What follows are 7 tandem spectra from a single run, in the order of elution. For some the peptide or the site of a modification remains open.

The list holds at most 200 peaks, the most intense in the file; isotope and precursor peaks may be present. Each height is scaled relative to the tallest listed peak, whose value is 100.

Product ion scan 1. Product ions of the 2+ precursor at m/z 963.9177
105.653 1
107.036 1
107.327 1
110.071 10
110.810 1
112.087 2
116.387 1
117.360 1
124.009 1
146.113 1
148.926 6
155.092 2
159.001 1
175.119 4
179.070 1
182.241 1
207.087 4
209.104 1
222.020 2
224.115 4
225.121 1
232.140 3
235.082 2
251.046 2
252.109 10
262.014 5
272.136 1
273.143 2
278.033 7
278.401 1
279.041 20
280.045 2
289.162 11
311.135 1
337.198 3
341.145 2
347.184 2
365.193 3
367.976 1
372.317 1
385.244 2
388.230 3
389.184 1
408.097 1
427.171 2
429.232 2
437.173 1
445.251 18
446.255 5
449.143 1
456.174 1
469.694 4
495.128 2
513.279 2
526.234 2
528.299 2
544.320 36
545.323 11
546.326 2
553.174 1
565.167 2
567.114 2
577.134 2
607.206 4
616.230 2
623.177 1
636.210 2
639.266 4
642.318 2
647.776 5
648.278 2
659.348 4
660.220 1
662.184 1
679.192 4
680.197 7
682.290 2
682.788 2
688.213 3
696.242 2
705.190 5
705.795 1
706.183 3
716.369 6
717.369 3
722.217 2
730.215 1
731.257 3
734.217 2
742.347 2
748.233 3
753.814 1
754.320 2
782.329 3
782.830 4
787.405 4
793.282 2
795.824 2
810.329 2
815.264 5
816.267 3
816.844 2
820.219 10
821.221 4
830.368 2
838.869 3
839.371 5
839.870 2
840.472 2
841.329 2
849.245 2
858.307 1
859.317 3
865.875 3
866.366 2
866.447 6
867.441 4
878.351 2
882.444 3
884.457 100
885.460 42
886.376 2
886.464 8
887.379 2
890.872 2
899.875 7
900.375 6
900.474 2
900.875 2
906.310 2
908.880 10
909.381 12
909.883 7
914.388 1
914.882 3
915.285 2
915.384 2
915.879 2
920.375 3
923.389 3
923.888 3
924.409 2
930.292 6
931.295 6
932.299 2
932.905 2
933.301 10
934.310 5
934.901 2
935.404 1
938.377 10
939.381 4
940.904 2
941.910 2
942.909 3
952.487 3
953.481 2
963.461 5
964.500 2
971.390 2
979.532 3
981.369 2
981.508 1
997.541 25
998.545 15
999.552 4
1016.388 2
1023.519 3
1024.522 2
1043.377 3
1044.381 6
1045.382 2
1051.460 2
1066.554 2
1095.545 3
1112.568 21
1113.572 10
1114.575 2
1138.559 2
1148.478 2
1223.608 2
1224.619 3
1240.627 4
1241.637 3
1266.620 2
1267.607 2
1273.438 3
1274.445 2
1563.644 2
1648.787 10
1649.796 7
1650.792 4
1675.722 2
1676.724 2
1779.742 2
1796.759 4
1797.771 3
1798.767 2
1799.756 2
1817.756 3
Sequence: HNIGPDQDIPAGDVGVGGR with an iron(III) ion in place of three protons (+52.911 Da); the site is not settled
ID confidence: 90%
Peak annotations:
110.071: immonium H
112.087: immonium R-NH3
175.119: y1
224.115: a2
232.140: y2
235.082: b2-NH3
252.109: b2
272.136: y3-NH3
289.162: y3
337.198: a3
341.145: internal-PAGD
347.184: b3-H2O
365.193: b3
388.230: y4
445.251: y5
446.255: y5 iso1
544.320: y6
545.323: y6 iso1
546.326: y6 iso2
642.318: y7-NH3
659.348: y7
716.369: y8
717.369: y8 iso1
787.405: y9
815.264: b7
816.267: b7 iso1
866.447: y10-H2O
884.457: y10
885.460: y10 iso1
886.376: y18-H2O(2+)
886.464: y10 iso2
930.292: b8
931.295: b8 iso1
932.299: b8 iso2
979.532: y11-H2O
997.541: y11
998.545: y11 iso1
999.552: y11 iso2
1043.377: b9
1095.545: y12-NH3
1112.568: y12
1113.572: y12 iso1
1114.575: y12 iso2
1223.608: y13-NH3
1224.619: y13-NH3 iso1
1240.627: y13
1241.637: y13 iso1
1675.722: y17
1676.724: y17 iso1

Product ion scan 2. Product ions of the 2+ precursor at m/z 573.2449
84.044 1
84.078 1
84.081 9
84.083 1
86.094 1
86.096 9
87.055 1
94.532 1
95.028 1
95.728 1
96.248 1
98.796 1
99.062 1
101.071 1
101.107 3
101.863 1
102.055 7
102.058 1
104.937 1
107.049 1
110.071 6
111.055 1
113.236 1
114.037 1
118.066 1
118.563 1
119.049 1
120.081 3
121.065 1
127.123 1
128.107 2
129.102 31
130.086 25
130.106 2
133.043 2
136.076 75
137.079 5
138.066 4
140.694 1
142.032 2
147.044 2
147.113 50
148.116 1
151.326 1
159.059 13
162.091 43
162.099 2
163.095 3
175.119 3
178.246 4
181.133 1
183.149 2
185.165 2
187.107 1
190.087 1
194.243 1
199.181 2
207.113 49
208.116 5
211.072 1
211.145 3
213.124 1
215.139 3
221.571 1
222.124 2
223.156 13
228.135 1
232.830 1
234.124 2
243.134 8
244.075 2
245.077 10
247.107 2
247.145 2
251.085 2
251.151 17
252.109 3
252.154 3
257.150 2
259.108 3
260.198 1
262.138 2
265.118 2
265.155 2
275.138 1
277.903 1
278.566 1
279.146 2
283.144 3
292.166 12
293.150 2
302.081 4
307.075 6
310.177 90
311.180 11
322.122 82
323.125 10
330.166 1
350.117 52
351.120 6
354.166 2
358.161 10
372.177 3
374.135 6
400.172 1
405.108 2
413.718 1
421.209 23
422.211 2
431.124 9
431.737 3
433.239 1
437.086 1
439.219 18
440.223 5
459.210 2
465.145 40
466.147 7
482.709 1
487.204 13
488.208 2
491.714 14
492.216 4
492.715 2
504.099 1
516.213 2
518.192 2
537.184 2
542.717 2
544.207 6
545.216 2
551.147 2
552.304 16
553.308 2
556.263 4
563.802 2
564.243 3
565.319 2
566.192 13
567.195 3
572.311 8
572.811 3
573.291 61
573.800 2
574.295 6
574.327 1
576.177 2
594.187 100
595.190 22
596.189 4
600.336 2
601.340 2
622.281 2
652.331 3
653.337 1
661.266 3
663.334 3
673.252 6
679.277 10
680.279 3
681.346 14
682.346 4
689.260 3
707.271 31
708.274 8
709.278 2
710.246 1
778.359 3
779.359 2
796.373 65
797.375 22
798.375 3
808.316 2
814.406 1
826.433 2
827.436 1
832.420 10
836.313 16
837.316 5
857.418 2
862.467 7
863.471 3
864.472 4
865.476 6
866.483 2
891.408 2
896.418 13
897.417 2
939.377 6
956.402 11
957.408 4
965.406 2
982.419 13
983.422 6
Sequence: (+26)-YC(cam)DEIEYK
ID confidence: 90%
Peak annotations:
84.044: immonium E-H2O
84.081: immonium K-NH3
86.096: immonium L/I
101.107: immonium K
102.055: immonium E
129.102: y1-H2O
130.086: y1-NH3
130.106: y1-H2O iso1
133.043: immonium C(cam)
136.076: immonium Y
137.079: immonium Y iso1
147.113: y1
148.116: y1 iso1
162.091: a1
163.095: a1 iso1
190.087: b1
215.139: internal-EI-CO
243.134: internal-EI
245.077: internal-DE
292.166: y2-H2O
293.150: y2-NH3
310.177: y2
311.180: y2 iso1
322.122: a2
323.125: a2 iso1
350.117: b2
351.120: b2 iso1
354.166: internal-EIE-H2O
358.161: internal-DEI
372.177: internal-EIE
405.108: internal-C(cam)DE
421.209: y3-H2O
422.211: y3-H2O iso1
439.219: y3
440.223: y3 iso1
465.145: b3
466.147: b3 iso1
487.204: internal-DEIE
488.208: internal-DEIE iso1
518.192: internal-C(cam)DEI
552.304: y4
553.308: y4 iso1
564.243: precursor-H2O(2+)
566.192: a4
567.195: a4 iso1
576.177: b4-H2O
594.187: b4
595.190: b4 iso1
596.189: b4 iso2
663.334: y5-H2O
679.277: a5
680.279: a5 iso1
681.346: y5
682.346: y5 iso1
689.260: b5-H2O
707.271: b5
708.274: b5 iso1
709.278: b5 iso2
778.359: y6-H2O
779.359: y6-H2O iso1
796.373: y6
797.375: y6 iso1
798.375: y6 iso2
808.316: a6
836.313: b6
837.316: b6 iso1
939.377: y7-NH3
956.402: y7
957.408: y7 iso1

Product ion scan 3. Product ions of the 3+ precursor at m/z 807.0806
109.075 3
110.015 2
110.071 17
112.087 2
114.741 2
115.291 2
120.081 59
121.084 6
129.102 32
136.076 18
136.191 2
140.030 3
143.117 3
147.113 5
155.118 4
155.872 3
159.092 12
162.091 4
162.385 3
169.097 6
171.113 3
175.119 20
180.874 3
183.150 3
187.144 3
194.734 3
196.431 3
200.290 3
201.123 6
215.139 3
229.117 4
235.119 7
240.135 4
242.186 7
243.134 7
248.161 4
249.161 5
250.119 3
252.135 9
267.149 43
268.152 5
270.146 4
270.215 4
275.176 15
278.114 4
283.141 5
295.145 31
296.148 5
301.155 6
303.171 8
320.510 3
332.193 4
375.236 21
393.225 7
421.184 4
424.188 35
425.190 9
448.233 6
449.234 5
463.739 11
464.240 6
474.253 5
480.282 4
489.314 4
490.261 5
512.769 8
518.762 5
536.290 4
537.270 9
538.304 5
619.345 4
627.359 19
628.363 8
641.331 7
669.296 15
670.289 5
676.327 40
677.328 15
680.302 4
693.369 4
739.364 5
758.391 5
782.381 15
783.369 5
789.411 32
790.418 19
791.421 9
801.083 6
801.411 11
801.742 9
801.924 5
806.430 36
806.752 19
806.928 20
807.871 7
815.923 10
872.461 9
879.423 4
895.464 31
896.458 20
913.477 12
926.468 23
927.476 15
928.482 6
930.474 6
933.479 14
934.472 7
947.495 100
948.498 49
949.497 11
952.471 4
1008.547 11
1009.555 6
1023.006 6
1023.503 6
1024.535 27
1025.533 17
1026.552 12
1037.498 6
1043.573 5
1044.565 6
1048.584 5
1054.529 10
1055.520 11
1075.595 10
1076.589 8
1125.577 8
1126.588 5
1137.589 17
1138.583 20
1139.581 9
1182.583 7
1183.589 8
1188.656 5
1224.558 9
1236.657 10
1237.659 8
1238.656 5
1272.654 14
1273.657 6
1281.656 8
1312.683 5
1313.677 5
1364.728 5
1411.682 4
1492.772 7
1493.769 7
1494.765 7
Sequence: RPNGEDLIIEVQ(deam)QHIGEDTVR
ID confidence: 40%
Next best: RPNGEDLIIEVQQ(deam)HIGEDTVR - 35%; RPNGEDLIIEVQQHIGEDTVR at M+1 - 10%
Peak annotations for the first candidate:
110.071: immonium H
112.087: immonium R-NH3
175.119: y1
301.155: y5-H2O(2+)
375.236: y3
448.233: b8(2+)
463.739: y8(2+)
464.240: y8(2+) iso1
490.261: y4
518.762: y9-H2O(2+)
669.296: b6
676.327: y6
677.328: y6 iso1
782.381: b7
789.411: y7
790.418: y7 iso1
791.421: y7 iso2
801.083: precursor-H2O(3+)
801.411: precursor-NH3(3+)
801.742: precursor-NH3(3+) iso1
815.923: b14(2+)
872.461: b15(2+)
895.464: b8
926.468: y8
927.476: y8 iso1
928.482: y8 iso2
933.479: y16(2+)
1008.547: b9
1009.555: b9 iso1
1023.006: b18(2+)
1023.503: b18(2+) iso1
1037.498: y9-NH3
1054.529: y9
1137.589: b10
1138.583: b10 iso1
1139.581: b10 iso2
1236.657: b11
1237.659: b11 iso1
1238.656: b11 iso2
1411.682: y12
1493.769: b13
1494.765: b13 iso1

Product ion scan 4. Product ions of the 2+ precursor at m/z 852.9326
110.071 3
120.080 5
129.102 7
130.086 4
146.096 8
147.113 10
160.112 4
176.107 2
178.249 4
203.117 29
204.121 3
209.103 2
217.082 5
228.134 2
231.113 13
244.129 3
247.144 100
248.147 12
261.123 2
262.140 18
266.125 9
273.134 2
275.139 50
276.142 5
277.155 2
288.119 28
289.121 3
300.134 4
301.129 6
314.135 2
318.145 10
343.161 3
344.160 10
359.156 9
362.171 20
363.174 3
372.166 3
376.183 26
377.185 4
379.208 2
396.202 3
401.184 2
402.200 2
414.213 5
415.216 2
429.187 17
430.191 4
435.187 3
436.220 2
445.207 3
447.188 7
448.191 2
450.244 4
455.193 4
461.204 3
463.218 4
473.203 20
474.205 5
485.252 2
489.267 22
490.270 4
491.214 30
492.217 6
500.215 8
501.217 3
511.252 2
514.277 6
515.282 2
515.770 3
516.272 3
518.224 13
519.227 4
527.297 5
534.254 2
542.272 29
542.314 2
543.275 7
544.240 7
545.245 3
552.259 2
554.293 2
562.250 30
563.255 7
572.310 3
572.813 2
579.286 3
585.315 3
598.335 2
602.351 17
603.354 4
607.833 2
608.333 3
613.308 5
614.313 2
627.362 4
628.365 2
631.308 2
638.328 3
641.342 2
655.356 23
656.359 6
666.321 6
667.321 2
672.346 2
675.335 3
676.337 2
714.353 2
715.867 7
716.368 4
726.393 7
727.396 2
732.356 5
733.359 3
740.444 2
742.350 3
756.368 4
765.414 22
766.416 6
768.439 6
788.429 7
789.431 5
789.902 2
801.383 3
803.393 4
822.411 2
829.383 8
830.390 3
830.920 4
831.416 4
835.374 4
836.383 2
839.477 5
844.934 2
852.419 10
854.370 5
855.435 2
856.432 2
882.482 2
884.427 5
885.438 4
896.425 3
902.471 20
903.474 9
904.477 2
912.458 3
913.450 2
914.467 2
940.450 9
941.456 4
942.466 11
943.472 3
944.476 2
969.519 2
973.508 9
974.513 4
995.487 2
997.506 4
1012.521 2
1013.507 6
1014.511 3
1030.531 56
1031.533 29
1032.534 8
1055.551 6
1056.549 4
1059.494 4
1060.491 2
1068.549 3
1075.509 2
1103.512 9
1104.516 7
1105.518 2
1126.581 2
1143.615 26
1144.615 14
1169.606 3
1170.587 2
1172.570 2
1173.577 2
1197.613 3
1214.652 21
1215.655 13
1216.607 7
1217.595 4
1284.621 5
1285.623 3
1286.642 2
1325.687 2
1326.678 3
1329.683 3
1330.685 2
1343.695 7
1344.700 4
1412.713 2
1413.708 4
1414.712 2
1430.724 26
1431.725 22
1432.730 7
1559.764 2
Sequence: (+26)-TFSEAIGAHYIINDK
ID confidence: 70%
Peak annotations:
110.071: immonium H
120.080: immonium F
129.102: y1-H2O
130.086: y1-NH3
147.113: y1
209.103: internal-AH
217.082: internal-SE
228.134: internal-IN
244.129: y2-H2O
247.144: a2
248.147: a2 iso1
262.140: y2
266.125: internal-GAH
273.134: internal-HY-CO
275.139: b2
276.142: b2 iso1
277.155: internal-YI
288.119: internal-SEA
289.121: internal-SEA iso1
301.129: internal-HY
343.161: internal-IND
344.160: b3-H2O
359.156: y3-NH3
362.171: b3
363.174: b3 iso1
372.166: internal-AHY
376.183: y3
377.185: y3 iso1
379.208: internal-IGAH
414.213: internal-HYI
415.216: internal-HYI iso1
429.187: internal-GAHY
430.191: internal-GAHY iso1
435.187: internal-FSEA
463.218: a4
473.203: b4-H2O
474.205: b4-H2O iso1
485.252: internal-AHYI
489.267: y4
490.270: y4 iso1
491.214: b4
492.217: b4 iso1
515.770: y9(2+)
516.272: y9(2+) iso1
527.297: internal-HYII
534.254: a5
544.240: b5-H2O
545.245: b5-H2O iso1
552.259: b10(2+)
562.250: b5
563.255: b5 iso1
572.310: y10(2+)
572.813: y10(2+) iso1
602.351: y5
603.354: y5 iso1
607.833: y11(2+)
608.333: y11(2+) iso1
672.346: y12(2+)
675.335: b6
676.337: b6 iso1
715.867: y13(2+)
716.368: y13(2+) iso1
732.356: b7
733.359: b7 iso1
765.414: y6
766.416: y6 iso1
803.393: b8
902.471: y7
903.474: y7 iso1
904.477: y7 iso2
912.458: a9
940.450: b9
941.456: b9 iso1
973.508: y8
974.513: y8 iso1
1012.521: y9-H2O
1013.507: y9-NH3
1014.511: y9-NH3 iso1
1030.531: y9
1031.533: y9 iso1
1032.534: y9 iso2
1103.512: b10
1104.516: b10 iso1
1105.518: b10 iso2
1126.581: y10-NH3
1143.615: y10
1144.615: y10 iso1
1214.652: y11
1215.655: y11 iso1
1216.607: b11
1325.687: y12-H2O
1326.678: y12-NH3
1329.683: b12
1330.685: b12 iso1
1343.695: y12
1344.700: y12 iso1
1412.713: y13-H2O
1413.708: y13-NH3
1414.712: y13-NH3 iso1
1430.724: y13
1431.725: y13 iso1
1432.730: y13 iso2

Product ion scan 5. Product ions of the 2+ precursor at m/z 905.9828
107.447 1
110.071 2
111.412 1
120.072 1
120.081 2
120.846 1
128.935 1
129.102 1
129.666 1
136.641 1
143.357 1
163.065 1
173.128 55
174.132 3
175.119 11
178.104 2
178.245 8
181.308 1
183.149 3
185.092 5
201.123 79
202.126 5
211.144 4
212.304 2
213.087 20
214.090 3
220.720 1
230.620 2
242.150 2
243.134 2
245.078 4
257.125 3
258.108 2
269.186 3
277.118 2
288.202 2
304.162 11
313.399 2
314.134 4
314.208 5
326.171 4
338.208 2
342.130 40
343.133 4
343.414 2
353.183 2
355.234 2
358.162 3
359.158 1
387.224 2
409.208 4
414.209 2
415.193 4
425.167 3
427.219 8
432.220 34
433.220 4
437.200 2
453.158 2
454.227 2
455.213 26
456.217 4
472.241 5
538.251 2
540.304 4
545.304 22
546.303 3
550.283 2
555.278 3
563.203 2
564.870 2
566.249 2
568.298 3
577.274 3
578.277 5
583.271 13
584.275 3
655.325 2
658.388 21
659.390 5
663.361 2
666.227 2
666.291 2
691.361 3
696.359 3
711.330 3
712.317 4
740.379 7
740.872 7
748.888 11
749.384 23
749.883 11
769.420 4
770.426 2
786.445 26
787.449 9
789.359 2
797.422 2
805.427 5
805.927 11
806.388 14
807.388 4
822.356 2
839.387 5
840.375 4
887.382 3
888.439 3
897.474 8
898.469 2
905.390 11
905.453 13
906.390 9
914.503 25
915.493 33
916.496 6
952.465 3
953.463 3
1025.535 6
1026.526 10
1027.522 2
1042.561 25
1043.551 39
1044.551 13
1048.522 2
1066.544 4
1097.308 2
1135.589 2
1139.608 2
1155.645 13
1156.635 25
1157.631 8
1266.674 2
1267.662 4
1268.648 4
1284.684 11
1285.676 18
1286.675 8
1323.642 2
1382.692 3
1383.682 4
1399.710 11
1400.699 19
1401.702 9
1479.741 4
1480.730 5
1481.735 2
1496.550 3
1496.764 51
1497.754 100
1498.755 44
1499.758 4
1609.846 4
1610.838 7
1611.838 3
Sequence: TVLPDELQQ(deam)QLIQER
ID confidence: 55%
Next best: TVLPDELQ(deam)QQLIQER - 40%
The fragments leave the site open.
Peak annotations for the first candidate:
173.128: a2
174.132: a2 iso1
175.119: y1
183.149: internal-LP-CO
185.092: internal-PD-CO
201.123: b2
202.126: b2 iso1
211.144: internal-LP
213.087: internal-PD
214.090: internal-PD iso1
242.150: internal-LQ
243.134: internal-EL
245.078: internal-DE
258.108: internal-QQ(deam)
304.162: y2
314.208: b3
326.171: internal-LPD
342.130: internal-PDE
343.133: internal-PDE iso1
355.234: internal-QLI
358.162: internal-DEL
414.209: y3-H2O
415.193: y3-NH3
432.220: y3
433.220: y3 iso1
455.213: internal-LPDE
456.217: internal-LPDE iso1
545.304: y4
546.303: y4 iso1
583.271: internal-PDELQ
584.275: internal-PDELQ iso1
655.325: b6
658.388: y5
659.390: y5 iso1
712.317: internal-PDELQQ(deam)
740.379: y12-H2O(2+)
740.872: y12-NH3(2+)
749.384: y12(2+)
749.883: y12(2+) iso1
769.420: y6-NH3
770.426: y6-NH3 iso1
786.445: y6
787.449: y6 iso1
805.927: y13(2+)
897.474: precursor-NH3(2+)
915.493: y7
916.496: y7 iso1
1026.526: y8-NH3
1027.522: y8-NH3 iso1
1043.551: y8
1044.551: y8 iso1
1139.608: y9-NH3
1156.635: y9
1157.631: y9 iso1
1267.662: y10-H2O
1268.648: y10-NH3
1285.676: y10
1286.675: y10 iso1
1382.692: y11-H2O
1383.682: y11-NH3
1400.699: y11
1401.702: y11 iso1
1479.741: y12-H2O
1480.730: y12-NH3
1481.735: y12-NH3 iso1
1497.754: y12
1498.755: y12 iso1
1499.758: y12 iso2
1610.838: y13
1611.838: y13 iso1

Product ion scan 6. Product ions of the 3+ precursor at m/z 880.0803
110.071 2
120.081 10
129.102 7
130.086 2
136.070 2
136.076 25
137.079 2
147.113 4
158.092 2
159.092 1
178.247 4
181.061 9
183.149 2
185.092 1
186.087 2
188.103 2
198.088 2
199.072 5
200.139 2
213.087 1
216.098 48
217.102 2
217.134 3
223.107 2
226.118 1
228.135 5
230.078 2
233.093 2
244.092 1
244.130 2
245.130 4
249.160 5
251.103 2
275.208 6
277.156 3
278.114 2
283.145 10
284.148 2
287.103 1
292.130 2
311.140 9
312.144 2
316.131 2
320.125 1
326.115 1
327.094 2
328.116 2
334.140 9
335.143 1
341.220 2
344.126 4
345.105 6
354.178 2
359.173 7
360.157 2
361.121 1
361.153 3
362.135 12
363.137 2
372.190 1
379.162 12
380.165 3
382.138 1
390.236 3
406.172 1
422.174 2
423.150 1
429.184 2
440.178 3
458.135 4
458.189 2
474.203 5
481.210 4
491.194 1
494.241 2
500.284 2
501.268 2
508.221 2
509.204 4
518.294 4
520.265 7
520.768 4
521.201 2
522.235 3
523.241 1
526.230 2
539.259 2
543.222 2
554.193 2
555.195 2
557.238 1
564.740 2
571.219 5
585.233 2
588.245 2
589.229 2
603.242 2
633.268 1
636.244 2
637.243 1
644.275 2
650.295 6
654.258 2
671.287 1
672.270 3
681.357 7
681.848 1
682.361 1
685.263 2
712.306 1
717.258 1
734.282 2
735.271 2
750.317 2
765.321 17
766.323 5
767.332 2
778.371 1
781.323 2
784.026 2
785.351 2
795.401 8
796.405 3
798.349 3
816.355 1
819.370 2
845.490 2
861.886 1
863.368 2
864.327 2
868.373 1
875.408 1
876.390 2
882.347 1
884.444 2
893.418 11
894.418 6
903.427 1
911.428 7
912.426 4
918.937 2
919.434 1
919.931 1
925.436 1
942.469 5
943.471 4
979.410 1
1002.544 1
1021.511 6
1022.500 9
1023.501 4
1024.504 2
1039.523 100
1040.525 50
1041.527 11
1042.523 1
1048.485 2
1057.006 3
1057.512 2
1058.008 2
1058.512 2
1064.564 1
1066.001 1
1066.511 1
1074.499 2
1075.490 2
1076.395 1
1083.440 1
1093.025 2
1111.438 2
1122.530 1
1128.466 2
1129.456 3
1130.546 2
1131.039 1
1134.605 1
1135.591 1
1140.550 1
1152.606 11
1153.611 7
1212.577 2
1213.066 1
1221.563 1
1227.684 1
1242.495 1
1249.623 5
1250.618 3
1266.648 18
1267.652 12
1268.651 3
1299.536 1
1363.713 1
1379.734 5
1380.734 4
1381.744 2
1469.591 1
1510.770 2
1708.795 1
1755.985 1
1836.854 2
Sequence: SQYFYID(-h2o)NDMINIPFNYQDKK
ID confidence: 45%
Next best: SQYFYIDND(-h2o)MINIPFNYQDKK - 45%
The fragments leave the site open.
Peak annotations for the first candidate:
120.081: immonium F
129.102: y1-H2O
130.086: y1-NH3
136.076: immonium Y
137.079: immonium Y iso1
147.113: y1
188.103: a2
198.088: b2-H2O
199.072: b2-NH3
200.139: internal-IN-CO
216.098: b2
217.102: b2 iso1
228.135: internal-IN
230.078: internal-ND
244.092: internal-QD
244.130: internal-DK
245.130: internal-MI
249.160: internal-YI-CO
275.208: y2
277.156: internal-YI
278.114: internal-NY
283.145: internal-YF-CO
284.148: internal-YF-CO iso1
292.130: internal-QY
311.140: internal-YF
312.144: internal-YF iso1
327.094: internal-D(-h2o)ND
341.220: internal-INI
359.173: internal-MIN
360.157: internal-DMI
361.121: internal-NDM
361.153: b3-H2O
362.135: b3-NH3
363.137: b3-NH3 iso1
372.190: internal-QDK
379.162: b3
380.165: b3 iso1
390.236: y3
406.172: internal-NYQ
440.178: internal-ID(-h2o)ND
458.135: internal-D(-h2o)NDM
474.203: internal-YFY
500.284: y4-H2O
501.268: y4-NH3
508.221: b4-H2O
509.204: b4-NH3
518.294: y4
520.265: y8(2+)
520.768: y8(2+) iso1
521.201: internal-NYQD
522.235: internal-PFNY
523.241: internal-PFNY iso1
526.230: b4
650.295: internal-PFNYQ
671.287: b5-H2O
672.270: b5-NH3
681.357: y5
682.361: y5 iso1
765.321: internal-PFNYQD
766.323: internal-PFNYQD iso1
767.332: internal-PFNYQD iso2
778.371: y6-NH3
785.351: b6-NH3
795.401: y6
796.405: y6 iso1
918.937: y15(2+)
919.434: y15(2+) iso1
919.931: y15(2+) iso2
925.436: y7-NH3
942.469: y7
943.471: y7 iso1
1021.511: y8-H2O
1022.500: y8-NH3
1023.501: y8-NH3 iso1
1024.504: y8-NH3 iso2
1039.523: y8
1040.525: y8 iso1
1041.527: y8 iso2
1042.523: y8 iso3
1048.485: y17-NH3(2+)
1057.006: y17(2+)
1057.512: y17(2+) iso1
1058.008: y17(2+) iso2
1058.512: y17(2+) iso3
1111.438: b9-NH3
1128.466: b9
1130.546: y18(2+)
1131.039: y18(2+) iso1
1134.605: y9-H2O
1152.606: y9
1153.611: y9 iso1
1249.623: y10-NH3
1250.618: y10-NH3 iso1
1266.648: y10
1267.652: y10 iso1
1268.651: y10 iso2
1379.734: y11
1380.734: y11 iso1
1381.744: y11 iso2
1510.770: y12
1836.854: y15

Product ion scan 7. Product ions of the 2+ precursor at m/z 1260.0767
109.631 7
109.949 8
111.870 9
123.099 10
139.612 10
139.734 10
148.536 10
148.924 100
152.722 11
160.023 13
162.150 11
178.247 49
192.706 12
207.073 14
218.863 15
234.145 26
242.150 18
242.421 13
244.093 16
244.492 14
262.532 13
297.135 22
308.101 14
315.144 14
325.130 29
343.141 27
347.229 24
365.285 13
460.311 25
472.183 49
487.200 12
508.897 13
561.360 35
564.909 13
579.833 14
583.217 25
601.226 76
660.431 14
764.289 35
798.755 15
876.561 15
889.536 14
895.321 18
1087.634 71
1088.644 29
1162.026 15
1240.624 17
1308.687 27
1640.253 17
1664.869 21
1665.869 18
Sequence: (ac)-NWEEYMFENM(ox)PTSAAVTLLSK
ID confidence: 85%
Peak annotations:
234.145: y2
242.150: internal-AAV
244.093: internal-EN
315.144: a2
325.130: b2-H2O
343.141: b2
347.229: y3
460.311: y4
472.183: b3
561.360: y5
583.217: b4-H2O
601.226: b4
660.431: y6
764.289: b5
889.536: y9
895.321: b6
1087.634: y11
1088.644: y11 iso1

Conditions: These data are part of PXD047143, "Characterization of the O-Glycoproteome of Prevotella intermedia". The sample is from Prevotella intermedia ATCC 25611 = DSM 20706. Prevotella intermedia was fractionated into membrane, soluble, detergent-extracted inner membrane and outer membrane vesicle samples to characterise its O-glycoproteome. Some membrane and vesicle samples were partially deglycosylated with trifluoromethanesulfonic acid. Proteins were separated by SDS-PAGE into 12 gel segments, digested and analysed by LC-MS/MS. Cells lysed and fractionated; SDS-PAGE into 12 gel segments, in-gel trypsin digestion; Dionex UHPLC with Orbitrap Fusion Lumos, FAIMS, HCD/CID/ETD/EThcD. Conditions of this sample: strain: ATCC 25611. Proteins were proteolysed with trypsin. The measurements were made on Orbitrap Fusion Lumos.